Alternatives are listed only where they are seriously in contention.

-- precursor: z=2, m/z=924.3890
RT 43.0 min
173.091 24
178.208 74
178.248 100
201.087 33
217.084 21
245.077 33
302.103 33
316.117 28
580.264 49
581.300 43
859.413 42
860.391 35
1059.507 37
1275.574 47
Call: AEDEGADTAEFMFESAK
Estimated probability: 0.90
PTMs: none
Chemical formula: C78H114N18O32S
Monoisotopic mass: 1846.7567 Da
Precursor error: +3.6 ppm
Cleavages seen: 6 of 16
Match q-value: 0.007
Source protein: Uncharacterized protein (I4F81_008654, A0ACC3C746)
Location: 92-108
Order taken from the database: A1-E2, E4-A6, D7-T8, A9-E10, F11-M12, F13-K17
Assigned peaks:
y5: 581.300
y7: 859.413
y9: 1059.507
y11: 1275.574
b2: 201.087
b3: 316.117
a2: 173.091
int. DEG: 302.103

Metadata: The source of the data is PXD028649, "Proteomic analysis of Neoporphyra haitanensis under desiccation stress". Sample: Pyropia haitanensis. Sample details: material: thalli; treatment: hydrated (control). Digestion of the proteins employed trypsin. Fragmentation was carried out by HCD, with Orbitrap Fusion Lumos as the instrument.